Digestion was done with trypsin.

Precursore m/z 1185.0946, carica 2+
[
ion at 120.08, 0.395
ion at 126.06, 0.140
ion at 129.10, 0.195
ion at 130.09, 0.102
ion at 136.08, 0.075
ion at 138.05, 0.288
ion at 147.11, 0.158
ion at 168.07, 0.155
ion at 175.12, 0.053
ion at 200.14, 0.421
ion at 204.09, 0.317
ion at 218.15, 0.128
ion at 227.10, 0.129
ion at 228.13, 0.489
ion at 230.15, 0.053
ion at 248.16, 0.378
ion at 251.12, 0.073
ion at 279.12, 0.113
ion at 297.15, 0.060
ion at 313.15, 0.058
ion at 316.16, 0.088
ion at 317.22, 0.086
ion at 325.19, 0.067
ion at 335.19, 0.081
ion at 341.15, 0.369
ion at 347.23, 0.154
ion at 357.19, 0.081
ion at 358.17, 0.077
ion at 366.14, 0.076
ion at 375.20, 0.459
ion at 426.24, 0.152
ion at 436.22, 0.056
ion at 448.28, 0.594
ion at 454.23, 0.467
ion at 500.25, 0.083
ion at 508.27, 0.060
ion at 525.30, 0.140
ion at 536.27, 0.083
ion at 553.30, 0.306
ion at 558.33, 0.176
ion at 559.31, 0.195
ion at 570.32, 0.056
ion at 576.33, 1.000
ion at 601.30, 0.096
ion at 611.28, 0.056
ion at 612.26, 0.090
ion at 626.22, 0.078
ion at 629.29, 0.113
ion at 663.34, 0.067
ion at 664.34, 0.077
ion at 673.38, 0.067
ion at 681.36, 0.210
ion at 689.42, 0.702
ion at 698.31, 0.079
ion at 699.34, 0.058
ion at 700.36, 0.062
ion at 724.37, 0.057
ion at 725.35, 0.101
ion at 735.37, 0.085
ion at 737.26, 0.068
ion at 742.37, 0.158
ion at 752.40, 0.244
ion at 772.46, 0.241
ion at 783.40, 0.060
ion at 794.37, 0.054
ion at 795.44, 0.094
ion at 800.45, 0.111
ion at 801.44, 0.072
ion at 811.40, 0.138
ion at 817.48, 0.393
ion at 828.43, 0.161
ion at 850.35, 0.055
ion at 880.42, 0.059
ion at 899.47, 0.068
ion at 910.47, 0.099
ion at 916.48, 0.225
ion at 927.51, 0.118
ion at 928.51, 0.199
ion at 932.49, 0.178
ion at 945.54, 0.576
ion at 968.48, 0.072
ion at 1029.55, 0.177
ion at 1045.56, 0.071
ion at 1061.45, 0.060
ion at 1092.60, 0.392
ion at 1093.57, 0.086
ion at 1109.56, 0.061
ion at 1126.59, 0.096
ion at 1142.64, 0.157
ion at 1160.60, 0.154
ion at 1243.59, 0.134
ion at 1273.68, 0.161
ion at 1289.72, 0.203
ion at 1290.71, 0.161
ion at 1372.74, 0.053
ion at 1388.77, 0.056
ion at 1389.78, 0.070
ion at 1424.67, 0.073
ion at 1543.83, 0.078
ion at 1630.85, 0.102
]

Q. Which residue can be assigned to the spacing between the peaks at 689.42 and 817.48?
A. The observed gap, 128.06, agrees with the residue mass of glutamine (Q), 128.06.

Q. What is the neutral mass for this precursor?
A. A neutral mass of 2368.175 Da follows from (m/z − 1.00728) × 2.

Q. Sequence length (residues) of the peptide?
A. Residue count: 20.

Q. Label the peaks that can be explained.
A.
147.11,y1 +K
248.16,y2 +T
347.23,y3 +V
448.28,y4 +T
576.33,y5 +Q
689.42,y6 +I
817.48,y7 +Q
945.54,y8 +Q
1092.60,y9 +F
1243.59,y10 +C[+47.9847]
228.13,b2 +NL
375.20,b3 +F
601.30,b5 +PE
828.43,b7 +NL
1126.59,b10 +VQA
129.10,y1-H2O
130.09,y1-NH3
230.15,y2-H2O
558.33,y5-H2O
559.31,y5-NH3
800.45,y7-NH3
928.51,y8-NH3
357.19,b3-H2O
358.17,b3-NH3
811.40,b7-NH3
910.47,b8-NH3
1109.56,b10-NH3
200.14,a2
227.10,int(PE)
341.15,int(PEN)
454.23,int(PENL)
553.30,int(PENLV)
681.36,int(PENLVQ)
120.08,imm F

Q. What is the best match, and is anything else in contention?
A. NLFPENLVQAC[+47.9847]FQQIQTVTK
Match probability: 0.90

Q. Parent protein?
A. Excitatory amino acid transporter 2 (Slc1a2, P43006), residues 174 to 193.